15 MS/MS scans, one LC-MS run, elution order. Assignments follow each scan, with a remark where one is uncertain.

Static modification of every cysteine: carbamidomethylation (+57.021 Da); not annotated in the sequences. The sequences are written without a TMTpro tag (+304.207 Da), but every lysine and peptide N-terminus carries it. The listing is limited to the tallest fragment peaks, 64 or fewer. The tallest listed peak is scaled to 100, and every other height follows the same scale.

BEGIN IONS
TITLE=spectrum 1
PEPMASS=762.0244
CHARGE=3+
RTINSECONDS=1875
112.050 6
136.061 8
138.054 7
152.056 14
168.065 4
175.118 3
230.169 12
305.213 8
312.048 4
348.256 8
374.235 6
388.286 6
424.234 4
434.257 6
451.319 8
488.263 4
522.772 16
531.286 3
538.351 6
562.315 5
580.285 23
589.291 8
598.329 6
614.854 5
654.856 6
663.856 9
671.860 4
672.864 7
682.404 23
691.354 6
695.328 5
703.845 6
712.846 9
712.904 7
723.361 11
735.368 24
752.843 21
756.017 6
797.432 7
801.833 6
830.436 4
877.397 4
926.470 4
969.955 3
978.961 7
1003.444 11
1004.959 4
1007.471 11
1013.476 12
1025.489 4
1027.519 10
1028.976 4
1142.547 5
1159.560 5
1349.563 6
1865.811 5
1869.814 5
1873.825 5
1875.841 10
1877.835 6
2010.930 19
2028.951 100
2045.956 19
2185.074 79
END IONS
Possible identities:
#1 EQERQS[Phospho]DTEDGSSK	99%
Theoretical neutral mass: 2283.0513 Da
Protein match: Protein phosphatase 1 regulatory subunit 12A (Ppp1r12a, Q9DBR7)
Location: 865-878
Stretches of unproven order: G11-S12
Fragment ions: 305.213: whole tag, 424.234: b4++, 434.257: b1, 451.319: y1, 488.263: b5++, 522.772: b6-H3PO4++, 538.351: y2, 562.315: b2, 580.285: b7-H3PO4++, 682.404: y4, 691.354: b3, 695.328: b9-H3PO4++, 752.843: b10-H3PO4++, 756.017: precursor-H2O+++, 797.432: y5, 801.833: b10++, 830.436: b4-NH3, 926.470: y6, 1027.519: y7, 1142.547: y8, 1159.560: b7-H3PO4

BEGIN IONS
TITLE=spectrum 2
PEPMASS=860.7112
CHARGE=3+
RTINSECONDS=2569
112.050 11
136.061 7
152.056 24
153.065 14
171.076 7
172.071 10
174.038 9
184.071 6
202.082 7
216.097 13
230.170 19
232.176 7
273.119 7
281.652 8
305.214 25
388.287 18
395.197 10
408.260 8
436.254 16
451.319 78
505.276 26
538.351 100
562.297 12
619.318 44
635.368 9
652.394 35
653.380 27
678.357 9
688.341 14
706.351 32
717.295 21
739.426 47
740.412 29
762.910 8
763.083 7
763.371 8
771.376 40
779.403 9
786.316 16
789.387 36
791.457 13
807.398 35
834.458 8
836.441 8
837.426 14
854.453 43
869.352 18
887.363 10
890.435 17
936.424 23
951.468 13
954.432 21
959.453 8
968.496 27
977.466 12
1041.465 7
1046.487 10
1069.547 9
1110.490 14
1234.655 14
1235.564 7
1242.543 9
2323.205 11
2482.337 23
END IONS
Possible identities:
#1 MSGGS[Phospho]TM[Oxidation]SSGGGNTNNSN[Deamidated]SK	60%
#2 MSGGS[Phospho]TM[Oxidation]SSGGGNTNN[Deamidated]SNSK	30%
Protein match: LIM domain-binding protein 1 (Ldb1, P70662)
Location: 301-320
Fragment ions, assuming the first: 172.071: internal GN, 184.071: internal NS-H2O, 202.082: internal NS, 216.097: internal NT, 273.119: internal GNT, 305.214: whole tag, 408.260: a1, 436.254: b1, 451.319: y1, 505.276: b2-H2O, 538.351: y2, 562.297: b3-H2O, 619.318: b4-H2O, 635.368: y3-H2O, 653.380: y3, 706.351: b5-H3PO4, 740.412: y4, 786.316: b5-H2O, 807.398: b6-H3PO4, 836.441: y5-H2O, 837.426: y5-NH3, 854.453: y5, 887.363: b6-H2O, 951.468: y6-NH3, 954.432: b7-H3PO4, 968.496: y6, 1041.465: b8-H3PO4, 1069.547: y7, 1242.543: b11-H3PO4

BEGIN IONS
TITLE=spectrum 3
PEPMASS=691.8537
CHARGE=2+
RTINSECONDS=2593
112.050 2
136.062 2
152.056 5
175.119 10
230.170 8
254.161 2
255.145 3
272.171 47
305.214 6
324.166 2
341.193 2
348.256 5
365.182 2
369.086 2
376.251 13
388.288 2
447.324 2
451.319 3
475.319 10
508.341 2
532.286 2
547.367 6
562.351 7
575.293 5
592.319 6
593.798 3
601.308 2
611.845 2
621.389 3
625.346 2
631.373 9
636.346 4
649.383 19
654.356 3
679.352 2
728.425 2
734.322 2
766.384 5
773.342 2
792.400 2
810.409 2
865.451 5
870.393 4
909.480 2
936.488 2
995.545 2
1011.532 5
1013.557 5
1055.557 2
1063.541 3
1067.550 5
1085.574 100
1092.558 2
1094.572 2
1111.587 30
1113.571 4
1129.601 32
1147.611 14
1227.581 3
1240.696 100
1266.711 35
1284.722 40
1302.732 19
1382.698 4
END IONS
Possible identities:
#1 AVSSPPTS[Phospho]PR	98%
Theoretical neutral mass: 1381.6927 Da
Protein match: Signal recognition particle subunit SRP72 (Srp72, F8VQC1)
Location: 618-627
Stretches of unproven order: P5-S8
Fragment ions: 175.119: y1, 254.161: y2-H2O, 255.145: y2-NH3, 272.171: y2, 305.214: whole tag, 341.193: y3-H3PO4, 348.256: a1, 376.251: b1, 447.324: a2, 475.319: b2, 562.351: b3, 621.389: a4, 631.373: b4-H2O, 636.346: y6-H3PO4, 649.383: b4, 728.425: b5-H2O, 734.322: y6, 810.409: y8-H3PO4, 909.480: y9-H3PO4, 1013.557: b8-H3PO4, 1382.698: precursor

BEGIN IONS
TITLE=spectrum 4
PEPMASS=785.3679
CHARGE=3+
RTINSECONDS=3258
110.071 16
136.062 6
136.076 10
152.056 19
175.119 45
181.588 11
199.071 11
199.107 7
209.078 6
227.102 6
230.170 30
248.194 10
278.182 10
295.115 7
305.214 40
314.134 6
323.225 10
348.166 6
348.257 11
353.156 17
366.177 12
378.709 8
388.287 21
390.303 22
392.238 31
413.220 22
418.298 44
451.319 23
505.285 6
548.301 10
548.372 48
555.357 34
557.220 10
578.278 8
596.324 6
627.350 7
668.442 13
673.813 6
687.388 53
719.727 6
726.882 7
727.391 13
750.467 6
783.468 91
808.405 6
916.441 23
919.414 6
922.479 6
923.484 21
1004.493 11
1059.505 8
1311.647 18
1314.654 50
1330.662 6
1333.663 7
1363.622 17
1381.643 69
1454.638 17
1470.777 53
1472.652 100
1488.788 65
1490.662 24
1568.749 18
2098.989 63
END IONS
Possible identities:
#1 IHIDPESQDCS[Phospho]PATSRR at M+1	90%
Theoretical neutral mass: 2352.0854 Da
Protein match: PDZ and LIM domain protein 4 (Pdlim4, P70271)
Location: 101-117
Stretches of unproven order: P5-E6, S7-S11, P12-R16
Fragment ions: 110.071: immonium H, 175.119: y1, 278.182: b2++, 305.214: whole tag, 314.134: internal PES, 366.177: internal HID, 378.709: y7-H3PO4++, 390.303: a1, 392.238: b4++, 418.298: b1, 505.285: b6++, 555.357: b2, 557.220: internal PESQD, 668.442: b3, 687.388: y6, 783.468: b4, 916.441: y8-H3PO4, 919.414: y16-H3PO4++, 1472.652: y13-H3PO4

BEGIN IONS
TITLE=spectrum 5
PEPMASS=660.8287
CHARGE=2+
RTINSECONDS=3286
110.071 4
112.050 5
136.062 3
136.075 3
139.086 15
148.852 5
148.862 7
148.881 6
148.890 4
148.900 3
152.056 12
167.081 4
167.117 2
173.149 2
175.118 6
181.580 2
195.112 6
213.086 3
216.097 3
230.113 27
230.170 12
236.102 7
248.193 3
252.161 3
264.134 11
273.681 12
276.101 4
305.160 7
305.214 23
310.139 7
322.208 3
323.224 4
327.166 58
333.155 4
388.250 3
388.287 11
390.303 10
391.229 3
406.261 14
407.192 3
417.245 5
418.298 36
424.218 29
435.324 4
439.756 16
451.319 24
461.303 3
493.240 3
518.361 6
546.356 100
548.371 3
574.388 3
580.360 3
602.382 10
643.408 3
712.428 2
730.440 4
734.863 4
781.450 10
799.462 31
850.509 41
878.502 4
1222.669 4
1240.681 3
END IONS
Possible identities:
#1 IQPSS[Phospho]PPPN	99%
Theoretical neutral mass: 1319.6447 Da
Protein match: Serine/threonine-protein kinase SIK3 (Sik3, Q6P4S6)
Location: 775-783
Stretches of unproven order: P8-N9
Fragment ions: 167.117: internal PP-CO, 195.112: internal PP, 213.086: y2-NH3, 230.113: y2, 305.214: whole tag, 310.139: y3-NH3, 327.166: y3, 390.303: a1, 407.192: y4-NH3, 418.298: b1, 424.218: y4, 493.240: y5-H3PO4, 518.361: a2, 546.356: b2, 643.408: b3, 712.428: b4-H2O, 730.440: b4, 799.462: b5-H3PO4

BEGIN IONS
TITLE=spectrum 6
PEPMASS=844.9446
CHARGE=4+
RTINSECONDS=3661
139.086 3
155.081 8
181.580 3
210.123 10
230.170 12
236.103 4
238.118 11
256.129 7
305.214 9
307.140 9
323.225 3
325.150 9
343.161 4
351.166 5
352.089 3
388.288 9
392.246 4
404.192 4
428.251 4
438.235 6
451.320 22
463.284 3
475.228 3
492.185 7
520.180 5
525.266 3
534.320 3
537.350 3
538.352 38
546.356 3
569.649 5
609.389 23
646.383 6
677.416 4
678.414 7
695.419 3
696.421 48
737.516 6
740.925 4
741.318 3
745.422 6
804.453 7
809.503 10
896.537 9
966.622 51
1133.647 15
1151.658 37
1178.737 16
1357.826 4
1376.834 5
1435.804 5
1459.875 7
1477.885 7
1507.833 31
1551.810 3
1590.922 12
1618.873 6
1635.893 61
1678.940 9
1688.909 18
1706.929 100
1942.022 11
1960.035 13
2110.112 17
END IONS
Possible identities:
#1 SAAKPNNSEQAPSS[Phospho]PAPGTSLSASK	70%
#2 SAAKPNNSEQAPS[Phospho]SPAPGTSLSASK	25%
Protein match: DNA ligase 3 (Lig3, P97386)
Location: 231-255
Fragment ions, assuming the first: 155.081: internal PG, 238.118: internal APS-H2O, 256.129: internal APS, 305.214: whole tag, 343.161: internal PGTS, 352.089: internal PSS[Phospho], 392.246: b1, 451.320: y1, 463.284: b2, 520.180: internal PSS[Phospho]PA, 534.320: b3, 538.352: y2, 609.389: y3, 646.383: b7++, 678.414: y4-H2O, 696.421: y4, 745.422: b9-H2O++, 809.503: y5, 896.537: y6, 966.622: b4, 1133.647: y9-H2O, 1151.658: y9, 1507.833: b9, 1618.873: b10-NH3, 1635.893: b10, 1678.940: a11, 1688.909: b11-H2O, 1706.929: b11, 1960.035: b14-H3PO4

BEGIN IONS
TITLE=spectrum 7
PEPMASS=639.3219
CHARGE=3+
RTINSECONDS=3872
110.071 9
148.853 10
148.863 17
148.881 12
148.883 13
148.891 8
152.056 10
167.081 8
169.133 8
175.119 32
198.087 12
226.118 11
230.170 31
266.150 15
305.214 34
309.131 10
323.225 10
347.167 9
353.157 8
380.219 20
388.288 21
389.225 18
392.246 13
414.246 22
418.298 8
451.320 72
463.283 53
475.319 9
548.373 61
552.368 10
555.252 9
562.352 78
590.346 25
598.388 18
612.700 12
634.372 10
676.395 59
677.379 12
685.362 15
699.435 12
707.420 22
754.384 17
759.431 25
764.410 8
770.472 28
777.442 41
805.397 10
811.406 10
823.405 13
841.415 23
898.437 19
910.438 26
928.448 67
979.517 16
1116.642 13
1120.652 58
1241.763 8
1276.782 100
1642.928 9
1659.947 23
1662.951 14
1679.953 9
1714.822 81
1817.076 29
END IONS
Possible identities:
#1 SAVNTLSSS[Phospho]LPQGDR	90%
#2 SAVNTLSS[Phospho]SLPQGDR	10%
Theoretical neutral mass: 1914.9373 Da
Protein match: Transient receptor potential cation channel subfamily M member 7 (Trpm7, Q923J1)
Location: 1292-1306
Stretches of unproven order: L6-S9, L10-Q12, G13-D14
Fragment ions, assuming the first: 175.119: y1, 305.214: whole tag, 347.167: y3, 392.246: b1, 463.283: b2, 555.252: y5-NH3, 562.352: b3, 676.395: b4, 685.362: y6, 754.384: y7-H3PO4, 759.431: b5-H2O, 777.442: b5, 841.415: y8-H3PO4, 928.448: y9-H3PO4

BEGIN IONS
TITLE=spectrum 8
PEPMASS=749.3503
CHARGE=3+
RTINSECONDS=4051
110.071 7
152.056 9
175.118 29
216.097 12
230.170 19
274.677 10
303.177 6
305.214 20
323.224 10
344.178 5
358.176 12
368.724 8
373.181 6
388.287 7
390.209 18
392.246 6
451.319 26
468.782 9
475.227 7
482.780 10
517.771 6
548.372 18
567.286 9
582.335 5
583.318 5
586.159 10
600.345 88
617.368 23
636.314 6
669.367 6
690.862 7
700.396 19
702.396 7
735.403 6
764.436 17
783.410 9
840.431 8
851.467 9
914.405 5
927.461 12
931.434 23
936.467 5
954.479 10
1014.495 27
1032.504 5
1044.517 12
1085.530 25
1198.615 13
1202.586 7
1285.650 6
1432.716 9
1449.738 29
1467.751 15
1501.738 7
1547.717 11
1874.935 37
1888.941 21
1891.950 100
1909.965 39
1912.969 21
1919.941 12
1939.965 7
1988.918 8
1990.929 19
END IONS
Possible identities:
#1 SRS[Phospho]FSLASSGNS[Phospho]PISQR at M+1	98%
Theoretical neutral mass: 2244.0262 Da
Protein match: Oxysterol-binding protein-related protein 11 (Osbpl11, Q8CI95)
Location: 175-191
Stretches of unproven order: F4-S5, L6-A7, S8-S12, P13-I14
Fragment ions: 175.118: y1, 216.097: internal SQ, 274.677: b2++, 303.177: y2, 305.214: whole tag, 358.176: b3++, 373.181: y3-NH3, 390.209: y3, 392.246: b1, 475.227: b5++, 482.780: b6-H3PO4++, 567.286: b7++, 582.335: y5-H2O, 583.318: y5-NH3, 600.345: y5, 617.368: b3-H3PO4, 669.367: y6-H3PO4, 690.862: b11-H3PO4++, 764.436: b4-H3PO4, 783.410: y7-H3PO4, 840.431: y8-H3PO4, 851.467: b5-H3PO4, 927.461: y9-H3PO4, 931.434: b5-H2O, 1014.495: y10-H3PO4, 1044.517: b6-H2O, 1085.530: y11-H3PO4, 1198.615: y12-H3PO4, 1202.586: b8-H2O, 1285.650: y13-H3PO4, 1432.716: y14-H3PO4, 1547.717: b12-H3PO4

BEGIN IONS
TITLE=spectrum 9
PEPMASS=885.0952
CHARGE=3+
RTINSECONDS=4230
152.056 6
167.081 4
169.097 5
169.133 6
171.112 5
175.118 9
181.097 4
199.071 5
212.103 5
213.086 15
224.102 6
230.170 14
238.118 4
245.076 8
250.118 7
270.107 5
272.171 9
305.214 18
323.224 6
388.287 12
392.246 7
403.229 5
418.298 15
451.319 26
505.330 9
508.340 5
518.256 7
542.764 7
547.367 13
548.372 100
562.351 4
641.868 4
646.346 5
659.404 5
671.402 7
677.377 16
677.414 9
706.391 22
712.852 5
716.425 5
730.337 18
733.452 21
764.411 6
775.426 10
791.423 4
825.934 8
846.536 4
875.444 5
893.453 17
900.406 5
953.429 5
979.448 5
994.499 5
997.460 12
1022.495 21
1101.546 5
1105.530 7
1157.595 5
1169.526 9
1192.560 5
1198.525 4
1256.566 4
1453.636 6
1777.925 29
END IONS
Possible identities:
#1 LSGDSEEM[Oxidation]SQS[Phospho]PTGLGQPK at M+1	85%
#2 LSGDSEEM[Oxidation]S[Phospho]QSPTGLGQPK at M+1	10%
#3 LSGDSEEM[Oxidation]SQSPT[Phospho]GLGQPK at M+1	5%
Theoretical neutral mass: 2651.2647 Da
Protein match: Bromodomain adjacent to zinc finger domain protein 2A (Baz2a, Q91YE5)
Location: 1373-1391
Stretches of unproven order: Q10-G14, G16-Q17
Fragment ions, assuming the first: 171.112: internal GL, 305.214: whole tag, 418.298: b1, 451.319: y1, 505.330: b2, 548.372: y2, 562.351: b3, 659.404: y3-NH3, 677.377: b4, 716.425: y4-NH3, 733.452: y4, 764.411: b5, 846.536: y5, 875.444: b6-H2O, 893.453: b6, 979.448: y15-H2O++, 994.499: a7, 1022.495: b7, 1105.530: b8-CH4SO, 1169.526: b8, 1192.560: b9-CH4SO, 1256.566: b9, 1453.636: b11-H3PO4

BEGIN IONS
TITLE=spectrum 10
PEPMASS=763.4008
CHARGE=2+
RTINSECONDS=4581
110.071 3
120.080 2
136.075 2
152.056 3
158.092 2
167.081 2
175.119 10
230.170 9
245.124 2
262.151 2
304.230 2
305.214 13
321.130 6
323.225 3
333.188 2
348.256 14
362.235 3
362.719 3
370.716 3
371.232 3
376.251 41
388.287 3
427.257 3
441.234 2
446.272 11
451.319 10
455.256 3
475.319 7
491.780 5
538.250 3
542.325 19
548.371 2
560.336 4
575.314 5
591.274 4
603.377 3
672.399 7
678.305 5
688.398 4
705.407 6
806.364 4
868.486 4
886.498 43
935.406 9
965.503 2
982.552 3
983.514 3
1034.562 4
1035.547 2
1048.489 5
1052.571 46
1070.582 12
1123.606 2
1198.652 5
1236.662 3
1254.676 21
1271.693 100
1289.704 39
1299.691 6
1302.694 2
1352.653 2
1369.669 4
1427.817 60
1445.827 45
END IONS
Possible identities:
#1 APS[Phospho]PTLELASR	98%
Theoretical neutral mass: 1524.7874 Da
Protein match: BTB/POZ domain-containing protein KCTD12 (Kctd12, Q6WVG3)
Location: 176-186
Stretches of unproven order: P2-S3, P4-T5
Fragment ions: 158.092: y1-NH3, 175.119: y1, 245.124: y2-NH3, 262.151: y2, 305.214: whole tag, 333.188: y3, 348.256: a1, 376.251: b1, 427.257: internal LELA, 441.234: internal PTLE, 446.272: y4, 542.325: b3-H3PO4, 575.314: y5, 688.398: y6, 868.486: y8-H2O, 886.498: y8, 982.552: b7-H3PO4, 1052.571: y10-H3PO4

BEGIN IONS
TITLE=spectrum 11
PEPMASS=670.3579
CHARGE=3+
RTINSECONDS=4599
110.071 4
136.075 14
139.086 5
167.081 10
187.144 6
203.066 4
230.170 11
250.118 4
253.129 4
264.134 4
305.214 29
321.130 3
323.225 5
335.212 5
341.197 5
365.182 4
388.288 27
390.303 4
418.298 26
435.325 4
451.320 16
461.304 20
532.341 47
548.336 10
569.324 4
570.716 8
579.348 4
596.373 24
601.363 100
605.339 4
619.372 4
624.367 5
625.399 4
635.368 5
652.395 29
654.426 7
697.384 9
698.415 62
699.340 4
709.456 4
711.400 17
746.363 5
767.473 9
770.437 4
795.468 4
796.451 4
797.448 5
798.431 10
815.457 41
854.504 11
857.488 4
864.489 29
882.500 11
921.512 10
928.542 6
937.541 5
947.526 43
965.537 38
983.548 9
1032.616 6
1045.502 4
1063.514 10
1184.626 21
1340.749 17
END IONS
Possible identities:
#1 LNS[Phospho]PPSTIYKNS	98%
Theoretical neutral mass: 2008.0528 Da
Protein match: Fibronectin type III domain-containing protein 3B (Fndc3b, Q6NWW9)
Location: 206-217
Stretches of unproven order: P4-T7, K10-S12
Fragment ions: 136.075: immonium Y, 203.066: y2-NH3, 305.214: whole tag, 390.303: a1, 418.298: b1, 532.341: b2, 596.373: internal YK, 601.363: b3-H3PO4, 635.368: y3-NH3, 652.395: y3, 698.415: b4-H3PO4, 699.340: b3, 709.456: internal IYK, 795.468: b5-H3PO4, 797.448: y4-H2O, 798.431: y4-NH3, 815.457: y4, 882.500: b6-H3PO4, 928.542: y5, 983.548: b7-H3PO4, 1063.514: b7-H2O

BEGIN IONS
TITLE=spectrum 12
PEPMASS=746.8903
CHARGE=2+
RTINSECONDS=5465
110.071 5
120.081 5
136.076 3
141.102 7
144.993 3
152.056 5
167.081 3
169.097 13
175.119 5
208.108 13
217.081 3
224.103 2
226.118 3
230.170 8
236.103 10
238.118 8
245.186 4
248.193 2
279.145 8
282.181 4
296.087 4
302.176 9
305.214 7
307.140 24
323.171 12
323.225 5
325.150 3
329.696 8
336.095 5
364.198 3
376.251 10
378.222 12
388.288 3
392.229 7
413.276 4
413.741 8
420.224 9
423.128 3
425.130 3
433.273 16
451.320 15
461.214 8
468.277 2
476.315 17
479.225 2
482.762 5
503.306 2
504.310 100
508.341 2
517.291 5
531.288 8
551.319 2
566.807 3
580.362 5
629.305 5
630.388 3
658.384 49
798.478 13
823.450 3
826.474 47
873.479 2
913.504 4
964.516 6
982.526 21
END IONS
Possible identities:
#1 AGAPGPASS[Phospho]PALL	99%
Theoretical neutral mass: 1491.7659 Da
Protein match: E3 ubiquitin-protein ligase RNF169 (Rnf169, E9Q7F2)
Location: 36-48
Stretches of unproven order: P4-G5, P6-A7, P10-A11
Fragment ions: 141.102: internal AP-CO, 169.097: internal AP, 226.118: internal GAP, 245.186: y2, 282.181: internal PAL, 305.214: whole tag, 323.171: internal APGP, 336.095: internal S[Phospho]PA, 376.251: b1, 413.276: y4, 423.128: internal PASS[Phospho], 433.273: b2, 476.315: a3, 504.310: b3, 630.388: a5, 658.384: b5, 798.478: a7, 826.474: b7, 913.504: b8, 982.526: b9-H3PO4

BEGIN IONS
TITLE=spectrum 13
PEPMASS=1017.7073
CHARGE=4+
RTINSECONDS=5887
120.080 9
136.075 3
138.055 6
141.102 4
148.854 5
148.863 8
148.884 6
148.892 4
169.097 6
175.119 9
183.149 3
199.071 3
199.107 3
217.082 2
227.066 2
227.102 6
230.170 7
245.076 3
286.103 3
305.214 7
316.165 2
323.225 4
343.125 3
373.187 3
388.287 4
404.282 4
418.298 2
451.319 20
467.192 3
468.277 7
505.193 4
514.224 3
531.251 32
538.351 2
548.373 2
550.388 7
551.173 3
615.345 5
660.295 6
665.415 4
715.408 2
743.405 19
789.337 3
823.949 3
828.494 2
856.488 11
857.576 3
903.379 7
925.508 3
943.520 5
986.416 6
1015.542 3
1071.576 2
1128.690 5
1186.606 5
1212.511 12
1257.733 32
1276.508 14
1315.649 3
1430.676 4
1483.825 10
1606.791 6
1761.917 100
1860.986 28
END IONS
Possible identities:
#1 VKYEEPEYDVPAFGFDS[Phospho]EPEM[Oxidation]NEEPSGDR at M+1	85%
Theoretical neutral mass: 4065.8000 Da
Protein match: SH3 and PX domain-containing protein 2A (Sh3pxd2a, O89032)
Location: 550-578
Stretches of unproven order: K2-E4, P6-E7, P11-E18, P19-M21, P25-D28
Fragment ions: 120.080: immonium F, 136.075: immonium Y, 141.102: internal PA-CO, 169.097: internal PA, 175.119: y1, 199.107: internal EP-CO, 227.102: internal EP, 305.214: whole tag, 316.165: internal PAF, 373.187: internal PAFG, 404.282: b1, 467.192: internal FGFD, 505.193: internal PEYD, 514.224: y5-NH3, 531.251: y5, 660.295: y6, 789.337: y7, 823.949: b8++, 903.379: y8, 986.416: y9-CH4SO, 1128.690: b4, 1212.511: y11-CH4SO, 1257.733: b5, 1276.508: y11, 1483.825: b7, 1761.917: b9, 1860.986: b10

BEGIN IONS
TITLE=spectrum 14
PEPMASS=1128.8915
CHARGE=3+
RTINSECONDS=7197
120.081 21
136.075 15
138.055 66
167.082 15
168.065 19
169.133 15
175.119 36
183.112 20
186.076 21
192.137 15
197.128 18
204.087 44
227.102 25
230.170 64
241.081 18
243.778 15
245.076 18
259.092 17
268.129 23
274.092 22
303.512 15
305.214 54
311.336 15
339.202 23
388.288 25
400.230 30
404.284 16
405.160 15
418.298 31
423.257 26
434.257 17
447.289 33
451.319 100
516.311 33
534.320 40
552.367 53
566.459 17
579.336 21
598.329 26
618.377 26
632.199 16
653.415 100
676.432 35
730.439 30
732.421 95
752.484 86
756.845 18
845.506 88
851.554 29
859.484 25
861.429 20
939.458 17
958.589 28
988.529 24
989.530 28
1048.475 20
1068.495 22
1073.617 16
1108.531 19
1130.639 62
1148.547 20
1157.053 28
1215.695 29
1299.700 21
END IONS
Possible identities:
#1 AASPVEELLT[Phospho]MEDEGNSDM[Oxidation]LVVTTK at M+1	45%
#2 AASPVEELLTM[Oxidation]EDEGNS[Phospho]DMLVVTTK at M+1	25%
#3 AASPVEELLT[Phospho]M[Oxidation]EDEGNSDMLVVTTK at M+1	20%
Protein match: Tax1-binding protein 1 homolog (Tax1bp1, Q3UKC1)
Location: 122-146
Fragment ions, assuming the first: 305.214: whole tag, 447.289: b2, 451.319: y1, 516.311: b3-H2O, 534.320: b3, 552.367: y2, 653.415: y3, 730.439: b5, 752.484: y4, 851.554: y5, 859.484: b6, 988.529: b7, 989.530: b7 M+1

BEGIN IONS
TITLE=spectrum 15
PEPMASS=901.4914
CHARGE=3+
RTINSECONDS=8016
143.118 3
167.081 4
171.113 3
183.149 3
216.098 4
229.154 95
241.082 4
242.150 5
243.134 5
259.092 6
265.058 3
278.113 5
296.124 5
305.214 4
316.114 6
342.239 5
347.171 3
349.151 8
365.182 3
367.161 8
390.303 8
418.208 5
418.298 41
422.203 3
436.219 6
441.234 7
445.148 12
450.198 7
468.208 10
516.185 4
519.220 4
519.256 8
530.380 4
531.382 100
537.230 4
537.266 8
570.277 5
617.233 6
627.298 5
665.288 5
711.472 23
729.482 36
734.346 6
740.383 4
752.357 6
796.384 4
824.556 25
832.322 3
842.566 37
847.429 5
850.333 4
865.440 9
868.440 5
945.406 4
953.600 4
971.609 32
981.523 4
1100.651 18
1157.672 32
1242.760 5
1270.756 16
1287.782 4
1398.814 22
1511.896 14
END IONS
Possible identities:
#1 IIPTLEEGLQLPS[Phospho]PTATSQLPL	70%
#2 IIPTLEEGLQLPSPTATS[Phospho]QLPL	10%
#3 IIPTLEEGLQLPSPTAT[Phospho]SQLPL	5%
#4 IIPTLEEGLQLPSPT[Phospho]ATSQLPL	5%
Protein match: Heterogeneous nuclear ribonucleoprotein K (Hnrnpk, P61979)
Location: 104-125
Fragment ions, assuming the first: 143.118: internal GL-CO, 171.113: internal GL, 216.098: internal SQ, 229.154: y2, 241.082: internal EE-H2O, 242.150: internal LQ, 243.134: internal LE, 259.092: internal EE, 265.058: internal PS[Phospho], 305.214: whole tag, 316.114: internal EEG, 342.239: y3, 390.303: a1, 418.298: b1, 441.234: internal PTLE, 531.382: b2, 570.277: internal PTLEE, 627.298: internal PTLEEG, 711.472: b4-H2O, 729.482: b4, 824.556: b5-H2O, 842.566: b5, 953.600: b6-H2O, 971.609: b6, 1100.651: b7, 1157.672: b8, 1242.760: a9, 1270.756: b9, 1398.814: b10, 1511.896: b11

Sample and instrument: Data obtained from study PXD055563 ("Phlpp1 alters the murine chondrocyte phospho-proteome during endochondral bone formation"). Source organism: Mus musculus. Enzymatic digestion was performed using trypsin. The measurements were made on Orbitrap Fusion Lumos.